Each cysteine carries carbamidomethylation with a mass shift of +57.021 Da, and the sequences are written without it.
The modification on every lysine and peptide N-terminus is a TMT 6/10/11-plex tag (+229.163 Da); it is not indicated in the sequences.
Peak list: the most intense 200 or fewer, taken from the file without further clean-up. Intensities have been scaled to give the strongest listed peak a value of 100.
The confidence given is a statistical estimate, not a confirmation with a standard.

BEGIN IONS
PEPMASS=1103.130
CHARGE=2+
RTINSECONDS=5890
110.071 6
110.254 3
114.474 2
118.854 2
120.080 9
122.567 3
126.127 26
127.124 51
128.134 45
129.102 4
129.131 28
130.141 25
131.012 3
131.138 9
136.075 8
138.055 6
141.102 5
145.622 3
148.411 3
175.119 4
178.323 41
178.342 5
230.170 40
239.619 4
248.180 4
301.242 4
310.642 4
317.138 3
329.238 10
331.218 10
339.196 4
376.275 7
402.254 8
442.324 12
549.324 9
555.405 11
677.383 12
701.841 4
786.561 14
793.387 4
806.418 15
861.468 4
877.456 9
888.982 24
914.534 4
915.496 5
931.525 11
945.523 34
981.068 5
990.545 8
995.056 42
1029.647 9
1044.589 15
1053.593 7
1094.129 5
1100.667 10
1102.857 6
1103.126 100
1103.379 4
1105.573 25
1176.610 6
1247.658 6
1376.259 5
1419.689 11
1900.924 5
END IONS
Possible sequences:
1. TAFQEALDAAGDKLVVV [99%]
Chemical formula: C94[13C]8H167N21[15N]2O30
Calculated monoisotopic mass: 2204.2458 Da
Share of listed intensity explained: 72%
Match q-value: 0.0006
Source protein: Thioredoxin (TXN, P10599)
Protein positions: 9-25
Observed mass: 2204.245 Da
Termini: one end was not made by the enzyme
Identified fragments: 786.561 y5, 1029.647 y8, 331.218 b1, 402.254 b2, 549.324 b3, 677.383 b4, 806.418 b5, 877.456 b6, 990.545 b7, 1105.573 b8, 1176.610 b9, 1247.658 b10, 1419.689 b12, 888.982 b13++, 945.523 b14++, 995.056 b15++, 1044.589 b16++, 1094.129 parent-H2O++, 1103.126 parent++, 120.080 Imm-F, 230.170 cleaved tag, 126.127 reporter, 127.124 reporter, 128.134 reporter, 129.131 reporter, 130.141 reporter, 131.138 reporter

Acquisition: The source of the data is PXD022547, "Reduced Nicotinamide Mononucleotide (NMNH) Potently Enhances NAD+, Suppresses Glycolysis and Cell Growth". Species sampled: Homo sapiens. The sample: material: cultured cells. Digested with trypsin. Mass spectrometer Orbitrap Fusion Lumos, fragmentation HCD.